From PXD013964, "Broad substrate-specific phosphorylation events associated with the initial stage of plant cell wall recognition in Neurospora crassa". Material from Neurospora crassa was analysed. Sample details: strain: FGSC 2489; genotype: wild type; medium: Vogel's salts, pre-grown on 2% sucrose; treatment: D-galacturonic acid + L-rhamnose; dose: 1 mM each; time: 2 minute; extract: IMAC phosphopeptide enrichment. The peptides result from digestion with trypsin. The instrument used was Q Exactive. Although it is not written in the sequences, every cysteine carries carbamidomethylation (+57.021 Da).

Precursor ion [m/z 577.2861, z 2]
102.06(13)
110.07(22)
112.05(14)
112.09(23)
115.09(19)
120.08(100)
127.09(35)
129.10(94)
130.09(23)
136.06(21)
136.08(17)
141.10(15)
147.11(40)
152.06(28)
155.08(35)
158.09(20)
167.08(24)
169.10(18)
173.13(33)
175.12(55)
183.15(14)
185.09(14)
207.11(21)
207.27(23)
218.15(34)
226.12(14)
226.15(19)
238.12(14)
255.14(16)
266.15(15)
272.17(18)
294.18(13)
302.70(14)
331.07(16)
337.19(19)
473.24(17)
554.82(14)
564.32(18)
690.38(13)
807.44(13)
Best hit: GPKT(+79.97)PIFDAK [90%]
PTMs: phosphorylation on T4
Formula: C50H81N12O17P
Intensity explained: 43%
Bond coverage: 4 of 9
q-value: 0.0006
Species: Neurospora crassa
Order not fixed by the main ion series: G1-P2, K3-T4, P5-D8
Ions assigned: immonium F 120.08 | a2 127.09 | y1-18 129.10 | y1-17 130.09 | y1 147.11 | b2 155.08 | y2 218.15 | b3-17 266.15 | y6-17(2+) 337.19 | internal PIFD 473.24 | y6 690.38